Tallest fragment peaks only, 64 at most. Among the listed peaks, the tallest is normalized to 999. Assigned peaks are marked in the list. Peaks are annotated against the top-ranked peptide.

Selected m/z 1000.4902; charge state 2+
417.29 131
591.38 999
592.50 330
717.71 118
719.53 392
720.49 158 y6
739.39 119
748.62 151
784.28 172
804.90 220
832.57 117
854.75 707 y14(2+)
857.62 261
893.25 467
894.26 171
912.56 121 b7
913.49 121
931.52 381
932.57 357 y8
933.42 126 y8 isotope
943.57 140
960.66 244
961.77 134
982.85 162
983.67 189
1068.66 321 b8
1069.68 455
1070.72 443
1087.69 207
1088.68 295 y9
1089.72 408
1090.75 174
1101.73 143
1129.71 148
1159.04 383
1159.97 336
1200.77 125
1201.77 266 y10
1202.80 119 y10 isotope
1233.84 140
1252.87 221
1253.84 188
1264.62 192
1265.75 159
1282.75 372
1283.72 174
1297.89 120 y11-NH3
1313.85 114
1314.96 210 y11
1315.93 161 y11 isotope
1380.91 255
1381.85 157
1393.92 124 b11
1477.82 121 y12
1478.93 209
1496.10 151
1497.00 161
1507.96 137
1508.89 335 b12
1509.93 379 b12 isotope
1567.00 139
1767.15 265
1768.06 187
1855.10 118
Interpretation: YEVMYIIRPN[Deamidated]IDEESK - 0.70; YEVMYIIR[Deamidated]PNIDEESK - 0.10
The fragments leave the site open.
Neutral mass: 1998.966 Da

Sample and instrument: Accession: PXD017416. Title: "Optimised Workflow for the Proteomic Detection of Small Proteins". The sample analysed here came from Bacillus subtilis subsp. subtilis str. 168. Sample conditions: strain: 168 trp+; material: cells (intracellular proteins); extract: Lys-C digest; method: LTQ Orbitrap Elite, CID. Peptides were fragmented with CID. Fragments were measured at unit resolution, so match them within 0.5 m/z.